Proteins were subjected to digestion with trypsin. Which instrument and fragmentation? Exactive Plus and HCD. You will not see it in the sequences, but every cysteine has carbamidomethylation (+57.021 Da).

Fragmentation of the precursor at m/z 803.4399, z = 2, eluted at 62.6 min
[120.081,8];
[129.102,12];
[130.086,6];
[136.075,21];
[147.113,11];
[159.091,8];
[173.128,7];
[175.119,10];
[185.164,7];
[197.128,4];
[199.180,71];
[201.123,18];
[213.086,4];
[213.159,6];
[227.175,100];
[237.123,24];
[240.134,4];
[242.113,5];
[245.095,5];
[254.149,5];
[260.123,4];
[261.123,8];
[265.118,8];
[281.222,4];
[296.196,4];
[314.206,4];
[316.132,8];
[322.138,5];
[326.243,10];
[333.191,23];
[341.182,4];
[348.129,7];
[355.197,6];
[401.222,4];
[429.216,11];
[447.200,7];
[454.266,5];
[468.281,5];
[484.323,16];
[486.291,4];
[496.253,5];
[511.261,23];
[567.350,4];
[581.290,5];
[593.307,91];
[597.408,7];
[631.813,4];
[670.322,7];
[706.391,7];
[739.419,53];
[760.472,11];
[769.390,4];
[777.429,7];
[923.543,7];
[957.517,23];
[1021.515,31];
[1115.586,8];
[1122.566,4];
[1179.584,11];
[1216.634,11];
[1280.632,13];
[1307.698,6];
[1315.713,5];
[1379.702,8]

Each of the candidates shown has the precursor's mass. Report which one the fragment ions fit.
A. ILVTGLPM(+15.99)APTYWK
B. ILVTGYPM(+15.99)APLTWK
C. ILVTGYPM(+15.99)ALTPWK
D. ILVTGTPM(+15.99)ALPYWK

D = ILVTGTPM(+15.99)ALPYWK.

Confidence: confident, 99%
Explained peaks: 129.10 (y1-18), 130.09 (y1-17), 136.08 (Y immonium), 147.11 (y1), 159.09 (W immonium), 173.13 (internal-VT-28), 185.16 (internal-LV-28), 199.18 (a2), 201.12 (internal-VT), 213.16 (internal-LV), 227.18 (b2), 242.11 (internal-TGT-18), 245.10 (internal-PM(+15.99)), 260.12 (internal-TGT), 261.12 (internal-PY), 296.20 (internal-LVT-18), 314.21 (internal-LVT), 316.13 (internal-PM(+15.99)A), 326.24 (b3), 333.19 (y2), 429.22 (internal-PM(+15.99)AL), 447.20 (internal-PYW), 496.25 (y3), 511.26 (y8^2), 567.35 (b6-18), 581.29 (y10-18^2), 593.31 (y4), 631.81 (y11-18^2), 706.39 (y5), 777.43 (y6), 957.52 (y8-64), 1021.52 (y8), 1115.59 (y10-64), 1122.57 (y9), 1179.58 (y10), 1216.63 (y11-64), 1280.63 (y11), 1379.70 (y12)